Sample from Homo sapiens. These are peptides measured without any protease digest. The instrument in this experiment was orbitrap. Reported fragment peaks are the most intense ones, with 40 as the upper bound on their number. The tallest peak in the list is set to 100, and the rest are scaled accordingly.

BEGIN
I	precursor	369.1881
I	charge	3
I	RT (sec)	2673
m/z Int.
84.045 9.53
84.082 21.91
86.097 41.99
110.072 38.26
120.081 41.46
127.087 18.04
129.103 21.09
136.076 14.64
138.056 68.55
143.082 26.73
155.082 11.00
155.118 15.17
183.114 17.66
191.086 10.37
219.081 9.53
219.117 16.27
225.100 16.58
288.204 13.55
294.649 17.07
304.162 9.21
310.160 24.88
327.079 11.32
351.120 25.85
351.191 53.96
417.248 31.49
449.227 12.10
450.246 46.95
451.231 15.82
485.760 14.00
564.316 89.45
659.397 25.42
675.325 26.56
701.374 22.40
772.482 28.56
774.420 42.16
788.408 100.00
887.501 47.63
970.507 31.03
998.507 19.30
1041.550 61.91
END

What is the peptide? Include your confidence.
AM[+15.9949]VSHFERL [high, 99%]

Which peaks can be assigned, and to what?
ion	m/z
y(2)	288.204
y(3)	417.248
y(4)	564.316
y(5)	701.374
y(5)(2+)	351.191
y(6)	788.408
b(2)	219.081
b(2)-64	155.082
a(2)	191.086
E-18 immonium	84.045
L/I immonium	86.097
H immonium	110.072
F immonium	120.081

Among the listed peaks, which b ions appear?
b2.

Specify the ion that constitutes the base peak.
Peak at m/z 788.408, assigned y(6): the last 6 residues (SHFERL), charge 1+.

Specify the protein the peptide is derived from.
mRNA (2'-O-methyladenosine-N(6)-)-methyltransferase (PCIF1, Q9H4Z3), residues 563 to 571.

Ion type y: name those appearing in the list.
y2, y3, y4, y5 and y6.